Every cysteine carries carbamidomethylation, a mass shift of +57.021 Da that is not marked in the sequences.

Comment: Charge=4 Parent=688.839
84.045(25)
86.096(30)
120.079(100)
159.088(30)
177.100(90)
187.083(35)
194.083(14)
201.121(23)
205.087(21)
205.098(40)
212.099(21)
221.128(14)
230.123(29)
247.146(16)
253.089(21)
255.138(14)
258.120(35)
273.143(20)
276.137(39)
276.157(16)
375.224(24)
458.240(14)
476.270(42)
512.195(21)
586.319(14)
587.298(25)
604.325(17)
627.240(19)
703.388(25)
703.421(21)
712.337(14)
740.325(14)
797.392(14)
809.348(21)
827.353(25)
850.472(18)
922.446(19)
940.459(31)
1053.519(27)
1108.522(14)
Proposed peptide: GFAWLDTGTHDSLIEASTFVQTVEK [90%]
Modifications: none | Backbone bonds with an ion: 8 of 24 | Protein match: Glucose-1-phosphate thymidylyltransferase 2 (rffH, P61887) | Observed mass: 2751.327 Da
Fragment ions: 120.079 (immonium F) | 177.100 (a2) | 476.270 (y4) | 205.098 (b2) | 276.137 (b3) | 187.083 (b2-H2O) | 258.120 (b3-H2O) | 86.096 (immonium L/I) | 230.123 (y4-NH3++) | 587.298 (y5-NH3) | 84.045 (immonium E-H2O) | 703.388 (y6) | 375.224 (y3) | 850.472 (y7) | 604.325 (y5) | 247.146 (internal FV) | 276.157 (y2) | 586.319 (y5-H2O)

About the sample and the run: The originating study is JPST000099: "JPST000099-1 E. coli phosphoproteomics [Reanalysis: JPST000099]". The biological material was derived from Escherichia coli. The sample: extract: phosphopeptide enrichment. Enzyme: trypsin. Instrument used: TripleTOF 5600.